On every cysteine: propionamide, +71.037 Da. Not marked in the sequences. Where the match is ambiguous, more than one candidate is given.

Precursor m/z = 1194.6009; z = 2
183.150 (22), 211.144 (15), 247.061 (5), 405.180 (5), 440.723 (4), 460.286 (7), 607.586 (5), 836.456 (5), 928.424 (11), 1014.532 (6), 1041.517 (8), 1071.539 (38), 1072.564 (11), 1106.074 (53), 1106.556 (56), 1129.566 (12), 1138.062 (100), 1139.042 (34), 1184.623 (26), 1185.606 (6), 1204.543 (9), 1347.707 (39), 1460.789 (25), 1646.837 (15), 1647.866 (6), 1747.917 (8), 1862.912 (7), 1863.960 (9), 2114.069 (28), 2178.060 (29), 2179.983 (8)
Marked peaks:
  460.286 y_4
  1014.532 y_8
  1071.539 y_9 +G
  1184.623 y_10 +L
  1347.707 y_11 +Y
  1460.789 y_12 +L
  1646.837 y_13 +W
  1747.917 y_14 +T
  1862.912 y_15 +D
  2178.060 y_18 +PAM[+15.9949]
  1138.062 y_19 2+ +P
  211.144 b_2 +IP
  928.424 b_8
  1041.517 b_9 +L
  2114.069 y_18-CH4SO
  1129.566 y_19-NH3 2+
  183.150 a_2
  1185.606 parent-H2O 2+
Proposed peptide: IPPAM[+15.9949]DTWLYLGYEYVTAIR
Conf.: 0.99
Alternative assignments: none close
Modified residues: oxidation on M5; Mass error: +0.0 ppm; Share of listed intensity explained: 66%; Backbone bonds with an ion: 11 of 19; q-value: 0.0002; Observed mass: 2387.187 Da; Order not fixed by the main ion series: P3-M5, Y13-V16, T17-R20

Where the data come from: Digestion was done with trypsin. Tandem mass spectra were obtained on Orbitrap Exploris 240 by means of HCD fragmentation.